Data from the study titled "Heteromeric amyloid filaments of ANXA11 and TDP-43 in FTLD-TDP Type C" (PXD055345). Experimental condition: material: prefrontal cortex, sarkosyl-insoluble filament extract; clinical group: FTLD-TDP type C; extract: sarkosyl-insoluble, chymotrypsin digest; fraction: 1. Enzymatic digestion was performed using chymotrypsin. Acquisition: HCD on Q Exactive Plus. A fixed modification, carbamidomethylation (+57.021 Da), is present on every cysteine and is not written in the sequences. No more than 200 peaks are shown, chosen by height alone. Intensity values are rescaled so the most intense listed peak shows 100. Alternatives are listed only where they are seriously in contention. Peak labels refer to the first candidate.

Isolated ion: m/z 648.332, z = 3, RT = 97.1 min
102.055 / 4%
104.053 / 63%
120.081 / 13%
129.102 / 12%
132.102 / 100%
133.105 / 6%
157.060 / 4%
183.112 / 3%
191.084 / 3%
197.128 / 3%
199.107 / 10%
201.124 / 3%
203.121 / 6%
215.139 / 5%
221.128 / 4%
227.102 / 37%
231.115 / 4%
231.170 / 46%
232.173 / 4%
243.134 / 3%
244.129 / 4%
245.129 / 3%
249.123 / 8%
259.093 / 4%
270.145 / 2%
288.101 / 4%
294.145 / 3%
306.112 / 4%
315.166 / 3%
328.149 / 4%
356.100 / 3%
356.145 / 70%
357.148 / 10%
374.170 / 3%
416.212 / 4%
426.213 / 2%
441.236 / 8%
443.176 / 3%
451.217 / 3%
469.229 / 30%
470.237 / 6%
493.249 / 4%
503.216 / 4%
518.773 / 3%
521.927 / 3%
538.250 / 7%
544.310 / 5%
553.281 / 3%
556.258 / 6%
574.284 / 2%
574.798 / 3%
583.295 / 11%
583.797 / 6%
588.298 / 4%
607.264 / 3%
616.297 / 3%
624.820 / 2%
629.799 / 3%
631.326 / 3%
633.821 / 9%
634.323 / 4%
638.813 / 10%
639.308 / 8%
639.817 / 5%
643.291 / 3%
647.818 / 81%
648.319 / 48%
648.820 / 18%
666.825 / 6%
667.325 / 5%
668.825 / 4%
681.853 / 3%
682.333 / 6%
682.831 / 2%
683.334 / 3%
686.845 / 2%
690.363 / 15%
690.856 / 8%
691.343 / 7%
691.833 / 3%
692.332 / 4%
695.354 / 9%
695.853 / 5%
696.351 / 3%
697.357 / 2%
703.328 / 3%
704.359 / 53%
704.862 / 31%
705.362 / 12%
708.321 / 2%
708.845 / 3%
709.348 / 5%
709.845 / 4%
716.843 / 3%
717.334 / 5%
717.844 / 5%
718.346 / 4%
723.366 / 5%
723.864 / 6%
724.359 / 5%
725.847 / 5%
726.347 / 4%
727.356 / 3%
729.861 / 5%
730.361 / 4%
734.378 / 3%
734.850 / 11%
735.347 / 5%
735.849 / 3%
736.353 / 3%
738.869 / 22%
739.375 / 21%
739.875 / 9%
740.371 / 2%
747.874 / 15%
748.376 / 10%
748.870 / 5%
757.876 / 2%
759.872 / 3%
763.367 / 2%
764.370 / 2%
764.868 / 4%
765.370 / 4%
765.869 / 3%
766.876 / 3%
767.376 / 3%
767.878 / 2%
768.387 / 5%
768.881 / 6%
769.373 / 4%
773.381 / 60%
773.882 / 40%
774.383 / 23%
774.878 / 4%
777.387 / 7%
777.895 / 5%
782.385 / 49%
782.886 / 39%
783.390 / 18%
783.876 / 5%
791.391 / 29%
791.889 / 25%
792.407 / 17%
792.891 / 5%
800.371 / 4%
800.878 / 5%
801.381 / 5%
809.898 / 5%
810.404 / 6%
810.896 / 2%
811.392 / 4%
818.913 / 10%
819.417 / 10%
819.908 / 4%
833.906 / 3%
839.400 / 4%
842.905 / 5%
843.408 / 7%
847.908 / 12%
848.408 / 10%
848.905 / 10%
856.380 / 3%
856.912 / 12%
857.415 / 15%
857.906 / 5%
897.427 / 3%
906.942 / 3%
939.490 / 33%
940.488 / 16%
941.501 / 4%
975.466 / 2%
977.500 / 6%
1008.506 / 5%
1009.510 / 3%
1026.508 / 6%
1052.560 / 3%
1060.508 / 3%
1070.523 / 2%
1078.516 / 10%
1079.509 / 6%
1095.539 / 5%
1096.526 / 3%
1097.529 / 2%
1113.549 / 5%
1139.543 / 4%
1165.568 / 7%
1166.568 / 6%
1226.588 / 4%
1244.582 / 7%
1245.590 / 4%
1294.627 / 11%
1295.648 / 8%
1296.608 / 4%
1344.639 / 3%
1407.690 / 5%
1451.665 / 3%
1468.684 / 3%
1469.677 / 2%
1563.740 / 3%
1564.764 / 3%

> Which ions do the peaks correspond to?
132.102 y1; 231.170 y2; 315.166 b3; 416.212 b4; 544.310 b5; 939.490 b8; 518.773 b9++; 583.295 b10++; 1294.627 b11; 704.359 b12++; 747.874 b13++; 791.391 b14++; 856.912 b15++; 638.813 b11-H2O++; 695.354 b12-H2O++; 738.869 b13-H2O++; 782.385 b14-H2O++; 847.908 b15-H2O++; 183.112 internal IS-H2O; 199.107 internal PE-CO; 201.124 internal IS; 203.121 internal MV-CO; 215.139 internal EI-CO; 221.128 internal TF-CO; 227.102 internal PE; 231.115 internal MV; 243.134 internal EI; 245.129 internal FP; 249.123 internal TF; 259.093 internal EE; 288.101 internal SSM-H2O; 306.112 internal SSM; 356.145 internal PEE; 374.170 internal FPE; 469.229 internal PEEI; 503.216 internal FPEE; 556.258 internal PEEIS; 643.291 internal PEEISS; 102.055 imm(E); 104.053 imm(M); 120.081 imm(F); 133.105 y1 iso1; 232.173 y2 iso1; 357.148 internal PEE iso1; 583.797 b10++ iso1; 639.308 b11-H2O++ iso1; 695.853 b12-H2O++ iso1; 696.351 b12-H2O++ iso2; 704.862 b12++ iso1; 705.362 b12++ iso2; 739.375 b13-H2O++ iso1; 739.875 b13-H2O++ iso2; 740.371 b13-H2O++ iso3; 748.376 b13++ iso1; 782.886 b14-H2O++ iso1; 783.390 b14-H2O++ iso2; 791.889 b14++ iso1; 848.408 b15-H2O++ iso1; 848.905 b15-H2O++ iso2; 857.415 b15++ iso1; 940.488 b8 iso1

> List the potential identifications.
1. KGETKTFFPEEISSMVL (confident)

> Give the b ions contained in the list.
b3, b4, b5, b8, b9, b10, b11, b12, b13, b14 and b15.